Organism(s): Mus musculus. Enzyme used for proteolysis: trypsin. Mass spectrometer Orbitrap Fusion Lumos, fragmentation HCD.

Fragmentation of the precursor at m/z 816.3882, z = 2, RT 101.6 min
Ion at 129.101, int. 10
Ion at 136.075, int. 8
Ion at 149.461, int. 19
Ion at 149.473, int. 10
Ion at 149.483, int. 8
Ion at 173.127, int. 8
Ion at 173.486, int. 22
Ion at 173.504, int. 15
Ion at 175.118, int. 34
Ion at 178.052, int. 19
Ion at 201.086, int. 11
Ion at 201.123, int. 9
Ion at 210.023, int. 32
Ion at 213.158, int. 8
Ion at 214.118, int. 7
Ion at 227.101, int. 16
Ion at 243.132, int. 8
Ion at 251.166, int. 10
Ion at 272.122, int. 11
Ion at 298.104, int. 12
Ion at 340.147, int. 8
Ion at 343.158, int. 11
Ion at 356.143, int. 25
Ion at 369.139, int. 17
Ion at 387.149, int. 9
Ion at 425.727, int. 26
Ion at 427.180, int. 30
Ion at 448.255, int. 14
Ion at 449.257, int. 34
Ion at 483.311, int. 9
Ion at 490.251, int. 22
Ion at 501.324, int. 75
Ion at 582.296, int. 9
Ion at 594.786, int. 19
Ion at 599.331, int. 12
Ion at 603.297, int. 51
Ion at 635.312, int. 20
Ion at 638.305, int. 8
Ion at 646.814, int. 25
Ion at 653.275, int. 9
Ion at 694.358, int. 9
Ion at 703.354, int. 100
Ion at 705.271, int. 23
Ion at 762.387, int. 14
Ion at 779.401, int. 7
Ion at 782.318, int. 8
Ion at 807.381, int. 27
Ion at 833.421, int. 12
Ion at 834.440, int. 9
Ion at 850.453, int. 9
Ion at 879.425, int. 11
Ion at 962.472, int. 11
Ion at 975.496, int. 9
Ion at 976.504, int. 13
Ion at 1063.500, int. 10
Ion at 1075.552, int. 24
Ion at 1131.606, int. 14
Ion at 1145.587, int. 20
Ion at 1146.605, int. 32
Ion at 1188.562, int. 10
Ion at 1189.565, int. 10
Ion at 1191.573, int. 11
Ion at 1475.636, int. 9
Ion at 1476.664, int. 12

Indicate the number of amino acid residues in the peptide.
It has 14 residues.

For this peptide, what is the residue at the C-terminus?
Residue: arginine (R).

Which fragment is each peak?
136.075 -> immonium Y | 173.127 -> internal-LS-CO | 175.118 -> y1 | 201.086 -> internal-EA | 201.123 -> internal-LS | 227.101 -> internal-PE | 340.147 -> b3 | 356.143 -> internal-PEE | 425.727 -> y7++ | 427.180 -> b4 | 483.311 -> y4-H2O | 490.251 -> y8++ | 501.324 -> y4 | 594.786 -> y10-NH3++ | 599.331 -> y5-NH3 | 603.297 -> y10++ | 638.305 -> y11-NH3++ | 646.814 -> y11++ | 653.275 -> b6 | 694.358 -> y12-H2O++ | 703.354 -> y12++ | 705.271 -> internal-PEEAYD | 762.387 -> y6-NH3 | 782.318 -> b7 | 807.381 -> precursor-H2O++ | 833.421 -> y7-NH3 | 850.453 -> y7 | 962.472 -> y8-NH3 | 1188.562 -> y10-NH3 | 1189.565 -> y10-NH3 isotope

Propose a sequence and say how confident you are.
1. [-17.0265]-QDLSPEEAYDLGRR (99%)

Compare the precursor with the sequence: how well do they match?
From the calculated m/z, 816.3866, an error of +1.9 ppm follows.

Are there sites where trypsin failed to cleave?
1, after R13.